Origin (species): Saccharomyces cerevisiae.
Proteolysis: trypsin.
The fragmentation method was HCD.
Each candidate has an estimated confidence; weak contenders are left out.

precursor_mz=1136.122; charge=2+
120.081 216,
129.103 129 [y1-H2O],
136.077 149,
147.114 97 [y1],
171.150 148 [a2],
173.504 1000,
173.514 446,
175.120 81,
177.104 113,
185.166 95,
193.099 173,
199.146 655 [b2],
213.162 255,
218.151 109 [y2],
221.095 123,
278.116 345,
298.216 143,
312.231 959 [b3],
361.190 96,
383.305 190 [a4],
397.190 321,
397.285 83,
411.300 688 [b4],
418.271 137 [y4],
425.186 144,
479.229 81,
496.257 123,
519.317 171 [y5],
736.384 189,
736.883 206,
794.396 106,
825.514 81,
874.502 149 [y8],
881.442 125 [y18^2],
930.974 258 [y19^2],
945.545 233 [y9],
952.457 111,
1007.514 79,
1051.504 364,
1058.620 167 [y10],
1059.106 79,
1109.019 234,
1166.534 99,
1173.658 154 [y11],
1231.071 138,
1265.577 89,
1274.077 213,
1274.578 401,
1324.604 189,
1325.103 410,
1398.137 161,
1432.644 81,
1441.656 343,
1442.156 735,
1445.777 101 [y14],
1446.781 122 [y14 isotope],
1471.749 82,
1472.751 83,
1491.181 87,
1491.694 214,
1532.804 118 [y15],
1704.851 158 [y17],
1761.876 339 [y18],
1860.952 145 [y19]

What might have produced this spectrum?
1) VVIVVGN[Deamidated]GSSGQDIANQLTTVAK (prob. 0.98)

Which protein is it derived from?
Thiol-specific monooxygenase (FMO1, P38866), residues 190 to 212.

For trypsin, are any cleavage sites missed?
No site was missed.

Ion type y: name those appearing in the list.
y1, y2, y4, y5, y8, y9, y10, y11, y14, y15, y17, y18 and y19.

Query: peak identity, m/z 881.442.
m/z 881.442 is due to y18^2, that is, the last 18 residues (GNGSSGQDIANQLTTVAK), charge 2+.